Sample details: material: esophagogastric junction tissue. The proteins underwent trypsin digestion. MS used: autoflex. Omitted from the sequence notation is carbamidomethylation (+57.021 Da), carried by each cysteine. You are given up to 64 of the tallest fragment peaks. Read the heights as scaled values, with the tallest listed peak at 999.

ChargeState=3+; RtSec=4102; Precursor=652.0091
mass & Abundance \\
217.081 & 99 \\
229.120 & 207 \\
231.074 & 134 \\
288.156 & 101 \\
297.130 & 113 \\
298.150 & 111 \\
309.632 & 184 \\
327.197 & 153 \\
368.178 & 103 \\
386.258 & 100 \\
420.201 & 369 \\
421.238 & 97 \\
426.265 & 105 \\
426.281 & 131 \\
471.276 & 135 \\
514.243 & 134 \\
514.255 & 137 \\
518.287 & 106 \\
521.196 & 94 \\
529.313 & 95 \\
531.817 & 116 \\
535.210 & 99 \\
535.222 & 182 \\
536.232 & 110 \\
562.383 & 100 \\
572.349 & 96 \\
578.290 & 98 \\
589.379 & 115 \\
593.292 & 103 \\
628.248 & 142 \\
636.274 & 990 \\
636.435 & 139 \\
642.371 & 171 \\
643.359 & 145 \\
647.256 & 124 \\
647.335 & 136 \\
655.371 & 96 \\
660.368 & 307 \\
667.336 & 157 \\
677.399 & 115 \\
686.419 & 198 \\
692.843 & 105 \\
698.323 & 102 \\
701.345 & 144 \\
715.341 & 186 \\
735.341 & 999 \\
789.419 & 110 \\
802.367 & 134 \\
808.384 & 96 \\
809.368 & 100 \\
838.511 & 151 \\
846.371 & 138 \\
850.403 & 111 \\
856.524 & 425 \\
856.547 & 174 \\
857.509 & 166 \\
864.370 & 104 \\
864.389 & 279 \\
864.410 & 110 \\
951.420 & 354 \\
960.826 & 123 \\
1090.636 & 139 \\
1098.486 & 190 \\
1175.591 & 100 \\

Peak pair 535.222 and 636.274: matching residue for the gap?
They sit 101.052 apart, and that matches threonine (T) (residue mass 101.048).

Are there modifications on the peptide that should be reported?
No reportable modification.

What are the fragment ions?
[(420.201, "y3 +NMR"), (535.222, "y4 +D"), (636.274, "y5 +T"), (735.341, "y6 +V"), (368.178, "y6^2"), (864.389, "y7 +E"), (951.420, "y8 +S"), (1098.486, "y9 +F"), (698.323, "y12^2 +PTV"), (856.524, "b8"), (1090.636, "b10 +FS"), (309.632, "y5-H2O^2"), (846.371, "y7-H2O"), (838.511, "b8-H2O"), (217.081, "internal SE"), (229.120, "internal EV")]

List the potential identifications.
GLFIKPTVFSEVTDNMR, probability 0.99

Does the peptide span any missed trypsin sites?
No, none.

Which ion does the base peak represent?
m/z 735.341 is due to y6, that is, the last 6 residues (VTDNMR), charge 1+.